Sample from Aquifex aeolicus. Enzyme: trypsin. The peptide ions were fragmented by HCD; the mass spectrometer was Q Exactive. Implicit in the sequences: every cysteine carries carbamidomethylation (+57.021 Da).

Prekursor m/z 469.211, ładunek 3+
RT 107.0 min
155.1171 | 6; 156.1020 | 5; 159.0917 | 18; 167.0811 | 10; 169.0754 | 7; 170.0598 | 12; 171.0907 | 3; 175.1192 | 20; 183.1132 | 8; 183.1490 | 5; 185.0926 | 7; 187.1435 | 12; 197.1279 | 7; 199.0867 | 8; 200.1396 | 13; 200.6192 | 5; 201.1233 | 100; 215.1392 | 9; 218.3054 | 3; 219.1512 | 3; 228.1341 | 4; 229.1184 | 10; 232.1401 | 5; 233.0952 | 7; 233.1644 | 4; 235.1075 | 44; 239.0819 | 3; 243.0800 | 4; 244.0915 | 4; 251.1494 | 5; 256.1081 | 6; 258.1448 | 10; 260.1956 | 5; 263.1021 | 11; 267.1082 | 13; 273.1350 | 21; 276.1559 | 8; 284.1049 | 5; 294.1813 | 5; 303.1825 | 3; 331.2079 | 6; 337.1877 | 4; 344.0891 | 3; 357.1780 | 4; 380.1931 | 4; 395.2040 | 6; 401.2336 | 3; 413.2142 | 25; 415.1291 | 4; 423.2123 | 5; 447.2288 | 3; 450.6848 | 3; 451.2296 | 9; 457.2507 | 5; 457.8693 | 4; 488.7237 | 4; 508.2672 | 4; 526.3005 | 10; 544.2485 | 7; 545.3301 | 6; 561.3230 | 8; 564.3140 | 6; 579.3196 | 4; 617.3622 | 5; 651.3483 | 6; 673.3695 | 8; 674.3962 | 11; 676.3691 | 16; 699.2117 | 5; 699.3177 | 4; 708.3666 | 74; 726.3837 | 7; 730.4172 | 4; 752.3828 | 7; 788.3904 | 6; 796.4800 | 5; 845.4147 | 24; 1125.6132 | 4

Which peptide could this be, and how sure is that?
NWEMGDFIHEK 0.99

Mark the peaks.
159.0917 [imm(W)], 258.1448 [y2-H2O], 273.1350 [a2], 276.1559 [y2], 284.1049 [b2-NH3], 337.1877 [y5²⁺], 380.1931 [internal IHE], 395.2040 [y3-H2O], 413.2142 [y3], 423.2123 [y7²⁺], 526.3005 [y4], 544.2485 [y9-H2O²⁺], 673.3695 [y5], 788.3904 [y6], 845.4147 [y7]